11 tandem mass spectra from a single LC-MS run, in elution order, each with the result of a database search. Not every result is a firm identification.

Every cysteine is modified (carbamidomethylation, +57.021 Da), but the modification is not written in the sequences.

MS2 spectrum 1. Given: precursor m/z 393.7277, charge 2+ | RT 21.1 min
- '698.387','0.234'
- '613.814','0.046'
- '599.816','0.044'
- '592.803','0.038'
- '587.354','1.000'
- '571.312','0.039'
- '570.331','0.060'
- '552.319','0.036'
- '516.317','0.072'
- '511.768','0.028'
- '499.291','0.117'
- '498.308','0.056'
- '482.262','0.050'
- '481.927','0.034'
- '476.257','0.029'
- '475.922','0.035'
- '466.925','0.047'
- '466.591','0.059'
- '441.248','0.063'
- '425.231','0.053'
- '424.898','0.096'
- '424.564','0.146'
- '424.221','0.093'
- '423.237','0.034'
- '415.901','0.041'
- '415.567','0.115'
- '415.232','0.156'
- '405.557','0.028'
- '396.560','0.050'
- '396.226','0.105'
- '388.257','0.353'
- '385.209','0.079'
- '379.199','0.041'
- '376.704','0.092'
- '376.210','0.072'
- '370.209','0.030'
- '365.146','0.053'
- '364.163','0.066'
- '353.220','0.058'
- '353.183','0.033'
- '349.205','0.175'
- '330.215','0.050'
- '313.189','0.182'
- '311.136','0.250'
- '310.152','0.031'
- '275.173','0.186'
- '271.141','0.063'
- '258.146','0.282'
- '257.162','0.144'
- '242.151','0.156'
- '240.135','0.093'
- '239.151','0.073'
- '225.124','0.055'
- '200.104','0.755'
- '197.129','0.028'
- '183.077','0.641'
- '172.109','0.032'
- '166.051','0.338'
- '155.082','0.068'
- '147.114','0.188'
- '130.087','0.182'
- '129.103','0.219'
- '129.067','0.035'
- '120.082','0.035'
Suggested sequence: AQAQLQK
Confidence: very strong, 99%
Annotated peaks:
129.103  y1-H2O
130.087  y1-NH3
147.114  y1
172.109  a2
183.077  b2-NH3
200.104  b2
242.151  internal QL
257.162  y2-H2O
258.146  y2-NH3
271.141  b3
275.173  y2
313.189  internal AQL
370.209  internal QLQ
388.257  y3
441.248  internal QAQL
498.308  y4-H2O
499.291  y4-NH3
516.317  y4
570.331  y5-NH3
587.354  y5
698.387  y6-NH3

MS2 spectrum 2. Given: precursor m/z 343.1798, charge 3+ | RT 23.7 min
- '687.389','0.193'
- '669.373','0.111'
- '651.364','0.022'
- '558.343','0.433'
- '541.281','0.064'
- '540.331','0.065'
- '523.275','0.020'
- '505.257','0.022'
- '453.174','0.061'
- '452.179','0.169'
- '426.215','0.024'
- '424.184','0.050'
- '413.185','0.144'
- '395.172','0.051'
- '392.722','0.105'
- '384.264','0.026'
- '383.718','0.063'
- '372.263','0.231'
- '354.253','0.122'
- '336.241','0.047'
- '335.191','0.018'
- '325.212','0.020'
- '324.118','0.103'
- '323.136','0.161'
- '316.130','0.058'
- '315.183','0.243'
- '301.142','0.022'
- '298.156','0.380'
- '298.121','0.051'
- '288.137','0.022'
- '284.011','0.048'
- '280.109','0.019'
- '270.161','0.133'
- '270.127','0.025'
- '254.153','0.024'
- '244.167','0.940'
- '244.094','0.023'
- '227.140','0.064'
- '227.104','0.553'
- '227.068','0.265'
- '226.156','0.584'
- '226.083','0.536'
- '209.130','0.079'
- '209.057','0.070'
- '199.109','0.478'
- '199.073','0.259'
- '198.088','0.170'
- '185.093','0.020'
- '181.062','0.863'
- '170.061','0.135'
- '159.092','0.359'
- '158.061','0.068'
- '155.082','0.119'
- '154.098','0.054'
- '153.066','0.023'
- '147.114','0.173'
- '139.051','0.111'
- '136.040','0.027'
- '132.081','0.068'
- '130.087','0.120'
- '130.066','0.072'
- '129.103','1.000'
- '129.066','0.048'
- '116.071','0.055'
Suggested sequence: QDPEWKPK
Confidence: very strong, 99%
Annotated peaks:
129.103  y1-H2O
130.087  y1-NH3
147.114  y1
159.092  imm. W
226.083  b2-H2O
226.156  y2-H2O
227.068  b2-NH3
227.140  y2-NH3
244.094  b2
244.167  y2
323.136  b3-H2O
324.118  b3-NH3
335.191  y5-H2O++
354.253  y3-H2O
372.263  y3
383.718  y6-H2O++
392.722  y6++
395.172  internal PEW-H2O
413.185  internal PEW
452.179  b4-H2O
540.331  y4-H2O
541.281  internal PEWK
558.343  y4
669.373  y5-H2O
687.389  y5

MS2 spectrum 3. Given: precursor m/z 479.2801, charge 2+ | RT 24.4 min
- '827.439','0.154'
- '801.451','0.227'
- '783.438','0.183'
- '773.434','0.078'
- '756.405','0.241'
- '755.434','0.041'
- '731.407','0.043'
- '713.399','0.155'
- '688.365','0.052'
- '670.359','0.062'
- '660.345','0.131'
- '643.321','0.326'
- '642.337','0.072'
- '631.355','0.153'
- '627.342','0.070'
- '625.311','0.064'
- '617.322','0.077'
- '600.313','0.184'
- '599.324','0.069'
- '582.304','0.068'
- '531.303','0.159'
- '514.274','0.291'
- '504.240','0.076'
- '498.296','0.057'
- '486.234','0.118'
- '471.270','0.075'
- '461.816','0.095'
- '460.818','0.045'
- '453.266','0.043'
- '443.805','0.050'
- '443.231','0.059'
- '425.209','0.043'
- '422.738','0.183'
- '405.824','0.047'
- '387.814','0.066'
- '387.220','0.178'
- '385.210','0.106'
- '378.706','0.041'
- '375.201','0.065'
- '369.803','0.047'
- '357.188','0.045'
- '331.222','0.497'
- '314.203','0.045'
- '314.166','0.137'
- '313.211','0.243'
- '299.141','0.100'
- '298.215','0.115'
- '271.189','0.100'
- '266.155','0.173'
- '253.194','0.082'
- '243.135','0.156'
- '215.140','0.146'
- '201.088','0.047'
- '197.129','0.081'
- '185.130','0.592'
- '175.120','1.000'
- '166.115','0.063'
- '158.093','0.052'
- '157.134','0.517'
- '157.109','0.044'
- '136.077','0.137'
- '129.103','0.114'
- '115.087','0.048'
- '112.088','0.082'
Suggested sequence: LAIEAERR
Confidence: very strong, 99%
Annotated peaks:
112.088  imm. R-NH3
157.109  y1-H2O
157.134  a2
158.093  y1-NH3
175.120  y1
185.130  b2
201.088  internal EA
215.140  internal IE-CO
243.135  internal IE
266.155  y4++
298.215  b3
313.211  y2-H2O
331.222  y2
357.188  internal AER
378.706  y6-NH3++
385.210  internal AIEA
387.220  y6++
422.738  y7++
486.234  internal EAER
498.296  b5
514.274  y4-NH3
531.303  y4
627.342  b6
642.337  y5-H2O
643.321  y5-NH3
660.345  y5
756.405  y6-NH3
773.434  y6
783.438  b7
827.439  y7-NH3

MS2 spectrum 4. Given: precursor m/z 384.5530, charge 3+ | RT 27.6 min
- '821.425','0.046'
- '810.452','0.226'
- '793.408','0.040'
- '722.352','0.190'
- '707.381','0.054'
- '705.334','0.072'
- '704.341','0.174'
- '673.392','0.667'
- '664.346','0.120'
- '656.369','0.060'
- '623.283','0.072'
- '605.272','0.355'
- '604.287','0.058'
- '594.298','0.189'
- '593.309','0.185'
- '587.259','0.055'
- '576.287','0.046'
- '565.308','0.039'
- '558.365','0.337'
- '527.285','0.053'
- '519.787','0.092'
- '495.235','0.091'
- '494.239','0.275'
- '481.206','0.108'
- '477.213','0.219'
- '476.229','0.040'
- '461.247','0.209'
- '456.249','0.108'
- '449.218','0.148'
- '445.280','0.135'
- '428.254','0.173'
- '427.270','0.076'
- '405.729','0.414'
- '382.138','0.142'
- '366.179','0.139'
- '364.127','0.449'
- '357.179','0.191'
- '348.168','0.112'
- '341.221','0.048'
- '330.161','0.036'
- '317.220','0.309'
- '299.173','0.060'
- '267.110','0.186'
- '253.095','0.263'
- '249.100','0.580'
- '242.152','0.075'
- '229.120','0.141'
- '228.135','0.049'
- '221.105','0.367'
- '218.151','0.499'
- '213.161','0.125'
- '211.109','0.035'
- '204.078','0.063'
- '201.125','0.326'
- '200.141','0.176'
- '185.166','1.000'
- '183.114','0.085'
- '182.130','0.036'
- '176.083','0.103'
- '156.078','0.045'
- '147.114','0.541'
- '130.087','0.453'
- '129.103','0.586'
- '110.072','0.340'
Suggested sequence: LVQ[Deamidated]HDLQVAK
Confidence: very strong, 99%
Annotated peaks:
110.072  imm. H
129.103  y1-H2O
130.087  y1-NH3
147.114  y1
185.166  a2
200.141  y2-H2O
201.125  y2-NH3
213.161  b2
218.151  y2
228.135  internal QV
229.120  internal VQ[Deamidated]
242.152  internal LQ
253.095  internal HD
267.110  internal Q[Deamidated]H
299.173  internal QVA
317.220  y3
341.221  internal LQV
357.179  internal DLQ
366.179  internal VQ[Deamidated]H
382.138  internal Q[Deamidated]HD
405.729  y7++
427.270  y4-H2O
428.254  y4-NH3
445.280  y4
456.249  internal DLQV
481.206  internal VQ[Deamidated]HD
494.239  internal HDLQ
519.787  y9++
558.365  y5
576.287  b5-H2O
656.369  y6-NH3
673.392  y6
707.381  b6
810.452  y7

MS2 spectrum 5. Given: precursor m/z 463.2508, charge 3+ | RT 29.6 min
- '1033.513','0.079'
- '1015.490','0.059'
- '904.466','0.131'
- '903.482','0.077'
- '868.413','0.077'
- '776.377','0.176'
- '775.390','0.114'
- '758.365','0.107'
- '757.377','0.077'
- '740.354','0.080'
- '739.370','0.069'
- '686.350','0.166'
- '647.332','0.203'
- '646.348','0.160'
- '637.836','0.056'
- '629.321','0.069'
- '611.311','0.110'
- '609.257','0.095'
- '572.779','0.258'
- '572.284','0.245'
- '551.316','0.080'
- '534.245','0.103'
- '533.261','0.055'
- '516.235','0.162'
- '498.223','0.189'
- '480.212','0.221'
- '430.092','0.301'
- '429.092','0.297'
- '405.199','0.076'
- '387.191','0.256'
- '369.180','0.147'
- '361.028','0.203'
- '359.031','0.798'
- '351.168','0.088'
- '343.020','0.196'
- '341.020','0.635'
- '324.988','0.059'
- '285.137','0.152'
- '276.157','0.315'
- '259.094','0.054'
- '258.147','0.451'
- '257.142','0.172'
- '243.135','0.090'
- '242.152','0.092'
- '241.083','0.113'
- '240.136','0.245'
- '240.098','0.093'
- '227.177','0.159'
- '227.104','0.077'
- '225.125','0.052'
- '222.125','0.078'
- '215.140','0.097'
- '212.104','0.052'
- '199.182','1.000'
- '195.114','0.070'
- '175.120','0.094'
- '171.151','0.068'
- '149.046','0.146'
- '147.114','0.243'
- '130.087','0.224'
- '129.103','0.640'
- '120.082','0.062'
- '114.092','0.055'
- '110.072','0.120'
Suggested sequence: LLQEKELQ[Deamidated]EEK
Confidence: strong, 90%
Alternatives: LLQ[Deamidated]EKELQEEK [very weak, 10%]
Too few site-determining ions to place the modification firmly.
Annotated peaks (top candidate):
129.103  y1-H2O
130.087  y1-NH3
147.114  y1
199.182  a2
227.177  b2
258.147  y2-H2O
276.157  y2
387.191  y3-H2O
405.199  y3
516.235  y4-H2O
534.245  y4
572.284  y9-H2O++
572.779  y9-NH3++
629.321  y5-H2O
637.836  y10++
647.332  y5
758.365  y6-H2O
776.377  y6
904.466  y7
1015.490  y8-H2O
1033.513  y8

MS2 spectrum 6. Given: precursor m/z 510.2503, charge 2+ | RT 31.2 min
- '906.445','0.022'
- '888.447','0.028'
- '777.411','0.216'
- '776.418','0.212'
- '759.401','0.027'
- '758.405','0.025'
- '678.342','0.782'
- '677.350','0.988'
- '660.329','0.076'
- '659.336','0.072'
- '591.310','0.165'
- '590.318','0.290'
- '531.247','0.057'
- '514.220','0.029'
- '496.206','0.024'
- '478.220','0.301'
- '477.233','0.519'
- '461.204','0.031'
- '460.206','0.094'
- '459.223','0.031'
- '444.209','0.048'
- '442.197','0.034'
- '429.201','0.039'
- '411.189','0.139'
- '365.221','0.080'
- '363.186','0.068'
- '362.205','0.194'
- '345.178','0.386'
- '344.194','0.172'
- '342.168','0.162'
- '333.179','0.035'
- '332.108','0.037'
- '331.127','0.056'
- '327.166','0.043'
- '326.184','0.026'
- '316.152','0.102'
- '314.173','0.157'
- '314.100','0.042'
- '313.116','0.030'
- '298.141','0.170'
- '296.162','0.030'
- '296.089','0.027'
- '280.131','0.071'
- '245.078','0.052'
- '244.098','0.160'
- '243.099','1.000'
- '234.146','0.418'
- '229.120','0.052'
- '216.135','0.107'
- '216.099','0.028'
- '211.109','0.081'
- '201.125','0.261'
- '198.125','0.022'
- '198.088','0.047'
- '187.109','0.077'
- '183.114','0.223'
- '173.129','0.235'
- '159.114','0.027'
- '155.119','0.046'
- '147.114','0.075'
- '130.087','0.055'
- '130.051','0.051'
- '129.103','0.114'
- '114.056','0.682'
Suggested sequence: [Carbamyl]-AEVSIDQSK
Confidence: strong, 90%
Annotated peaks:
129.103  y1-H2O
130.087  y1-NH3
147.114  y1
216.099  a2
216.135  y2-H2O
234.146  y2
298.141  internal EVS-H2O
313.116  internal DQS-H2O
316.152  internal EVS
331.127  internal DQS
344.194  y3-H2O
345.178  y3-NH3
362.205  y3
444.209  internal SIDQ
459.223  y4-H2O
460.206  y4-NH3
477.233  y4
590.318  y5
659.336  y6-H2O
660.329  y6-NH3
677.350  y6
758.405  y7-H2O
776.418  y7

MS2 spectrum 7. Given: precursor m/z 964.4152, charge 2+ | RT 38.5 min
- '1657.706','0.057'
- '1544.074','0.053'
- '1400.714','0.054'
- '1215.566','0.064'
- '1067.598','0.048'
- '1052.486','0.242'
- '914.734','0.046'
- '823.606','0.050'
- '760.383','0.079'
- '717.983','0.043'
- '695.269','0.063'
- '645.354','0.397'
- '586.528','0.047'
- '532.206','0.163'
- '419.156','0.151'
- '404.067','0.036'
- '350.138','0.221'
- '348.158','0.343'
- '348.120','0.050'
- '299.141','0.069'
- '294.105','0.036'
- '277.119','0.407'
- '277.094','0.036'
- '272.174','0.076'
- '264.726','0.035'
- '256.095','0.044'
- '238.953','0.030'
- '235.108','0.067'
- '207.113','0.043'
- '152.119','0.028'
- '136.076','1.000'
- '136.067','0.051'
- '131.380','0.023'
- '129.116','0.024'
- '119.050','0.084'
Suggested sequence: [Acetyl]-AYADSYYYEDGGMKPR
Confidence: strong, 90%
Annotated peaks:
129.116  imm. R
136.076  imm. Y
207.113  internal YA-CO
235.108  internal YA
272.174  y2
277.119  b2
348.158  b3
350.138  internal YAD
532.206  b5-H2O
645.354  y6
695.269  b6-H2O
760.383  y7
1052.486  y9
1215.566  y10

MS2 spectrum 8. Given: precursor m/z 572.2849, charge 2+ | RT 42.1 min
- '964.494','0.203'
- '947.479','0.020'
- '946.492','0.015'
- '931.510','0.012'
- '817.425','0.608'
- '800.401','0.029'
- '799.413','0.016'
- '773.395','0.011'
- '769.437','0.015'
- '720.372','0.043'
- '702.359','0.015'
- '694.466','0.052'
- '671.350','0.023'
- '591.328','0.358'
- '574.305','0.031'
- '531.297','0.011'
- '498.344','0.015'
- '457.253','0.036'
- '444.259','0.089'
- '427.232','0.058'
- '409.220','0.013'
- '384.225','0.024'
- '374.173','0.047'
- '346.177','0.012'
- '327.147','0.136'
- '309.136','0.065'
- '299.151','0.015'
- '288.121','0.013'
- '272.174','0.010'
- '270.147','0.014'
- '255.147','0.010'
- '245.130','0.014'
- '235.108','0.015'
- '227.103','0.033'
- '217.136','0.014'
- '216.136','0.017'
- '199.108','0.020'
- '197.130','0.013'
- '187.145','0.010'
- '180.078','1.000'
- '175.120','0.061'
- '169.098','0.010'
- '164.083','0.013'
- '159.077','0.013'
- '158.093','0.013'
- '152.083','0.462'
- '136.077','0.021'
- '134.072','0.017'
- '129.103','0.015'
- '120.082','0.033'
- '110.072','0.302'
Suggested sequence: [Acetyl]-HFPEFPATR
Confidence: very strong, 99%
Annotated peaks:
110.072  imm. H
120.082  imm. F
152.083  a1
158.093  y1-NH3
169.098  internal PA
175.120  y1
180.078  b1
199.108  internal PE-CO
217.136  internal FP-CO
227.103  internal PE
245.130  internal FP
270.147  internal PAT
299.151  a2
309.136  b2-H2O
327.147  b2
374.173  internal FPE
409.220  y7++
427.232  y4-NH3
444.259  y4
574.305  y5-NH3
591.328  y5
702.359  y6-H2O
720.372  y6
799.413  y7-H2O
800.401  y7-NH3
817.425  y7
946.492  y8-H2O
964.494  y8

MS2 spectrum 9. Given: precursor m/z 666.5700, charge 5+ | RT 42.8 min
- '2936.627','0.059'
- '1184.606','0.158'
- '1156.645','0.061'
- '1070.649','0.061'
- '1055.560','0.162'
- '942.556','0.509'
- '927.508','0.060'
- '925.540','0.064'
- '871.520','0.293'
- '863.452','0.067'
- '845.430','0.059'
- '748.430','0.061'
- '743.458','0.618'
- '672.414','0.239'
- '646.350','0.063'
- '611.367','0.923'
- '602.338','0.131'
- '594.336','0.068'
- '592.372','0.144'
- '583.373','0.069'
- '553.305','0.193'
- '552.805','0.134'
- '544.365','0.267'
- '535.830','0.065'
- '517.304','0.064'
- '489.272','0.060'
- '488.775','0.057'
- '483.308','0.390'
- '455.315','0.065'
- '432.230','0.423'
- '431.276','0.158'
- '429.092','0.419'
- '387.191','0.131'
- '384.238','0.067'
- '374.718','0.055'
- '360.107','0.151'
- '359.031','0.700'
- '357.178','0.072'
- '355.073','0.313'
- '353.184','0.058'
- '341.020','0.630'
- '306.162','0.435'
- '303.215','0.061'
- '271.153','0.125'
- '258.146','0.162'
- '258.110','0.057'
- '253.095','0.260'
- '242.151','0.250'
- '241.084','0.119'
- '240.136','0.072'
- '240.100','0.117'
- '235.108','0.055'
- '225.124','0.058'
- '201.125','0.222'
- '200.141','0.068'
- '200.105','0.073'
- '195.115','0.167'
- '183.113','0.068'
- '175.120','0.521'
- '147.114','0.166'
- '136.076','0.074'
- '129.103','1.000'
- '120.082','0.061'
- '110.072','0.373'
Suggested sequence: NRLVQHDLQVAKQ[Deamidated]LQEEDLKAQAQLQKR
Confidence: weak, 55%
Alternatives: NRLVQHDLQVAKQLQ[Deamidated]EEDLKAQAQLQKR [weak, 40%]
Too few site-determining ions to place the modification firmly.
Annotated peaks (top candidate):
110.072  imm. H
175.120  y1
200.105  internal AQ
200.141  internal AK
240.100  internal QE-H2O
242.151  internal LQ
253.095  internal HD
258.110  internal QE
258.146  internal KQ[Deamidated]
271.153  b2
303.215  y2
357.178  internal DLQ
374.718  b6++
384.238  b3
431.276  y3
432.230  b7++
455.315  a4
483.308  b4
488.775  b8++
489.272  b8++ iso1
535.830  y9++
544.365  y4
552.805  b9++
583.373  a5
592.372  y10++
594.336  b5-NH3
602.338  b10++
611.367  b5
672.414  y5
743.458  y6
748.430  b6
863.452  b7
871.520  y7
942.556  y8
1070.649  y9

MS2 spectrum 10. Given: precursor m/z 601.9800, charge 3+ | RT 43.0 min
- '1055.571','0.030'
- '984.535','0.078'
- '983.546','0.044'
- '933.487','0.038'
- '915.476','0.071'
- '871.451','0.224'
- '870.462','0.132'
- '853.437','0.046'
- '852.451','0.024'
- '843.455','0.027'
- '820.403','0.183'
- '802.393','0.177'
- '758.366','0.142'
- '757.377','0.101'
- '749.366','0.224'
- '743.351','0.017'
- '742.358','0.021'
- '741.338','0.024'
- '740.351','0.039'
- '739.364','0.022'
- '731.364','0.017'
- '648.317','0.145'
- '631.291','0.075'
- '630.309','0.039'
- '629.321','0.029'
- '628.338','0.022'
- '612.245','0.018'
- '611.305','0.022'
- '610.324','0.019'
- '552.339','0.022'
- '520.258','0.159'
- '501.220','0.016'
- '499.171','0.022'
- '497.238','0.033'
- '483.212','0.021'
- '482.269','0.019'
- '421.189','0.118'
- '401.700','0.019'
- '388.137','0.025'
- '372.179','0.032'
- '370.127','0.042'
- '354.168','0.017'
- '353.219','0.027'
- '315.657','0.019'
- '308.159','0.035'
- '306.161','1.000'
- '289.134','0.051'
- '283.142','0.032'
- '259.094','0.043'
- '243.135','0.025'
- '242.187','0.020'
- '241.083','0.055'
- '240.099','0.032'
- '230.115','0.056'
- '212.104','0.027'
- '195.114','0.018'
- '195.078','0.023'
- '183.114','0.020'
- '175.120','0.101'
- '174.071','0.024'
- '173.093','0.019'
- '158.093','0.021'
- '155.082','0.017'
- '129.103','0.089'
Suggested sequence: KLQEEELLATQVDMR selected as M+1
Confidence: weak, 45%
Alternatives: KLQ[Deamidated]EEELLATQVDMR [weak, 45%]
The 1 Da shift has two readings: isotope or deamidation.
Annotated peaks (top candidate):
155.082  internal AT-H2O
158.093  y1-NH3
173.093  internal AT
175.120  y1
212.104  internal TQ-H2O
230.115  internal TQ
241.083  internal EE-H2O
242.187  b2
243.135  internal EL
259.094  internal EE
289.134  y2-NH3
306.161  y2
315.657  y5-H2O++
353.219  b3-NH3
354.168  internal EEL-H2O
370.127  internal EEE-H2O
372.179  internal EEL
388.137  internal EEE
401.700  y7-H2O++
421.189  y3
482.269  b4-NH3
501.220  internal EEEL
520.258  y4
610.324  b5-H2O
611.305  b5-NH3
628.338  b5
630.309  y5-H2O
631.291  y5-NH3
648.317  y5
739.364  b6-H2O
740.351  b6-NH3
749.366  y6
757.377  b6
802.393  y7-H2O
820.403  y7
852.451  b7-H2O
853.437  b7-NH3
870.462  b7
915.476  y8-H2O
933.487  y8
983.546  b8

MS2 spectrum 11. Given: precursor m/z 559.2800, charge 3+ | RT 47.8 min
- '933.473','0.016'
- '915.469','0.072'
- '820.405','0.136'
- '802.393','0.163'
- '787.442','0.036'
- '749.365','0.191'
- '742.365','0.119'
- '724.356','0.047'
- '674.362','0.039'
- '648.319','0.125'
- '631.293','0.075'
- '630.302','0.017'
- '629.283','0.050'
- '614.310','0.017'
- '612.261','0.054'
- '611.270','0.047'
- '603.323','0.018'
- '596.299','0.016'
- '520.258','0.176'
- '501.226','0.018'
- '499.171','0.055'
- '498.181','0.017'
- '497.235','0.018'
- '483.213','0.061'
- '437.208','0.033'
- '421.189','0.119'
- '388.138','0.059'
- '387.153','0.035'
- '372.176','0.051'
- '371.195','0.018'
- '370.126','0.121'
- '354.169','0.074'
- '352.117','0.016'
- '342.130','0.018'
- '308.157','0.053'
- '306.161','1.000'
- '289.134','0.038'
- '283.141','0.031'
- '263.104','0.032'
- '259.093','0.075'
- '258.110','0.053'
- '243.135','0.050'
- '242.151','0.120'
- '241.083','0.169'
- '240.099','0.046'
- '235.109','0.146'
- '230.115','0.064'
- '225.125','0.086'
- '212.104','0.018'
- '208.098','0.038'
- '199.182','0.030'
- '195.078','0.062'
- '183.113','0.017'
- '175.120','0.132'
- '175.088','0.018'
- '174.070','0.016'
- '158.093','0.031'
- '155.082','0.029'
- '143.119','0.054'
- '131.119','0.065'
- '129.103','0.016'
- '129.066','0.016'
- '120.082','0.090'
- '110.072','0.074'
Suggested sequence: LQEEELLATQVDMR selected as M+1
Confidence: strong, 90%
Annotated peaks:
158.093  y1-NH3
175.120  y1
212.104  internal TQ-H2O
225.125  b2-NH3
230.115  internal TQ
240.099  internal QE-H2O
241.083  internal EE-H2O
242.151  b2
243.135  internal EL
258.110  internal QE
259.093  internal EE
289.134  y2-NH3
306.161  y2
354.169  b3-NH3
370.126  internal EEE-H2O
371.195  b3
372.176  internal EEL
387.153  internal QEE
388.138  internal EEE
421.189  y3
483.213  b4-NH3
520.258  y4
611.270  b5-H2O
612.261  b5-NH3
629.283  b5
630.302  y5-H2O
631.293  y5-NH3
648.319  y5
724.356  b6-H2O
742.365  b6
749.365  y6
802.393  y7-H2O
820.405  y7
915.469  y8-H2O

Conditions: Sample origin: Homo sapiens. The protein sample was treated with trypsin for digestion. The method of fragmentation was HCD.